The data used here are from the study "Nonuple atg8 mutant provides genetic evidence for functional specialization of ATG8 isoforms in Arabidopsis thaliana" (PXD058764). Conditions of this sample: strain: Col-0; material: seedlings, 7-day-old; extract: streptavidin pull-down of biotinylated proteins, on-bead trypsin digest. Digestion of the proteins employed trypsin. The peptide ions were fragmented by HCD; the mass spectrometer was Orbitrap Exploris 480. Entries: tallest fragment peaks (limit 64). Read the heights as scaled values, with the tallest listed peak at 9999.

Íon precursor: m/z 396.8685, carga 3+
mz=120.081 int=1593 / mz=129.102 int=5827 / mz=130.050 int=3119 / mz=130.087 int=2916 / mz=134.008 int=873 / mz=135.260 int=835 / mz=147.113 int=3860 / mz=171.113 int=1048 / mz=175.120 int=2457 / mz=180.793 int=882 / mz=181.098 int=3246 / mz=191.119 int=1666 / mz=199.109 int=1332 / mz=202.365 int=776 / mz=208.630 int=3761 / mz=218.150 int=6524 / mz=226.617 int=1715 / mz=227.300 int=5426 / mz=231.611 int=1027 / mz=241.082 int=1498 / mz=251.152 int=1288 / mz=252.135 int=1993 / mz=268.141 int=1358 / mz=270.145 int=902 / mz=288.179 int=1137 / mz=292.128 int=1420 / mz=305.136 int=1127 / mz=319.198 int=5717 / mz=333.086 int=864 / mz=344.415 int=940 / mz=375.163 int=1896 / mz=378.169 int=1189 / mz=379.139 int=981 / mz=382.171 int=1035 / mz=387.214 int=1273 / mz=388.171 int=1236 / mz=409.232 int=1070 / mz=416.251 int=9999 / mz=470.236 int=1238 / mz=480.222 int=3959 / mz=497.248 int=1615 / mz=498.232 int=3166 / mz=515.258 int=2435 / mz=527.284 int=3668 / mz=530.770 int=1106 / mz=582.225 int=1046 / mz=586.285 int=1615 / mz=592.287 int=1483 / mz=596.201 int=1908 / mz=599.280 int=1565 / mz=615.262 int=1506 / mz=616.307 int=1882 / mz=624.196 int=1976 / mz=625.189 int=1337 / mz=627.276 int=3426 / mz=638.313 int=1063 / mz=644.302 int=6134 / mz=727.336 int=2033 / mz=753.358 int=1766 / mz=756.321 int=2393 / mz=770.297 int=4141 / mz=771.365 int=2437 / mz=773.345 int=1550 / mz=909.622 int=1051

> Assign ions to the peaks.
m/z 147.11: y1 +K
m/z 218.15: y2 +A
m/z 319.20: y3 +T
m/z 416.25: y4 +P
m/z 208.63: y4++
m/z 530.77: y9++
m/z 515.26: b4
m/z 644.30: b5 +E
m/z 773.35: b6 +E
m/z 129.10: y1-H2O
m/z 130.09: y1-NH3
m/z 527.28: y5-H2O
m/z 268.14: b2-NH3
m/z 497.25: b4-H2O
m/z 498.23: b4-NH3
m/z 627.28: b5-NH3
m/z 756.32: b6-NH3
m/z 378.17: b6-H2O++
m/z 616.31: a5
m/z 171.11: internal PT-CO
m/z 181.10: internal PT-H2O
m/z 199.11: internal PT
m/z 252.14: internal PTA-H2O
m/z 270.15: internal PTA

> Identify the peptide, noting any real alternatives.
QRETEEPTAK (confidence 99%)